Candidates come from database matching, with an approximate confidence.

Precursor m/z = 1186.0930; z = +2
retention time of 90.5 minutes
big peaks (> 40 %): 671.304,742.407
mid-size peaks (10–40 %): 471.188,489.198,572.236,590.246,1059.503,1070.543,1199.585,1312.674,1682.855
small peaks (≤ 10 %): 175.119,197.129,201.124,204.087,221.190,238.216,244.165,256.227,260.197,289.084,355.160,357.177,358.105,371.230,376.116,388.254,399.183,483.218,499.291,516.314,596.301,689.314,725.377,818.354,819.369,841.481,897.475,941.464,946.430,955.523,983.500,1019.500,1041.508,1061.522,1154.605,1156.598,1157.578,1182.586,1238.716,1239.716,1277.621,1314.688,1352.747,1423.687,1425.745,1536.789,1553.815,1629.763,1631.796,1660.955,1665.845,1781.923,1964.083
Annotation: 260.20 -> y2 +LK, 388.25 -> y3 +Q, 516.31 -> y4 +Q, 742.41 -> y6 +PE, 841.48 -> y7 +V, 955.52 -> y8 +N, 1070.54 -> y9 +D, 1199.59 -> y10 +E, 1312.67 -> y11 +L, 1425.75 -> y12 +I, 1553.82 -> y13 +Q, 1682.86 -> y14 +E, 1781.92 -> y15 +V, 289.08 -> b2 +(ac)-MD, 376.12 -> b3 +S, 489.20 -> b4 +L, 590.25 -> b5 +T, 689.31 -> b6 +V, 818.35 -> b7 +E, 946.43 -> b8 +Q, 1059.50 -> b9 +I, 1629.76 -> b14, 371.23 -> y3-NH3, 499.29 -> y4-NH3, 725.38 -> y6-NH3, 1536.79 -> y13-NH3, 1665.85 -> y14-NH3, 358.11 -> b3-H2O, 471.19 -> b4-H2O, 572.24 -> b5-H2O, 671.30 -> b6-H2O, 197.13 -> internal-VP, 201.12 -> internal-SL, 355.16 -> internal-PEQ, 357.18 -> internal-VEQ, 483.22 -> internal-PEQQ, 596.30 -> internal-PEQQL
Sequence: (ac)-MDSLTVEQILEDNVPEQQLK [99%]
Formula: C101H167N25O38S
Monoisotopic mass: 2370.1625 Da
Matched intensity: 80%
Bond coverage: 16 of 19
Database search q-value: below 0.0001
Source protein: Beta-ureidopropionase (100113520, A0A7M7G525)
Location: 1-20
Stretches of unproven order: M1-D2, P15-E16, L19-K20

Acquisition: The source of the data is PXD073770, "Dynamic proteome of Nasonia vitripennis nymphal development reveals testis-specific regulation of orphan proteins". The sample derives from Nasonia vitripennis. Enzyme used for proteolysis: trypsin. Spectrometer: Q Exactive HF.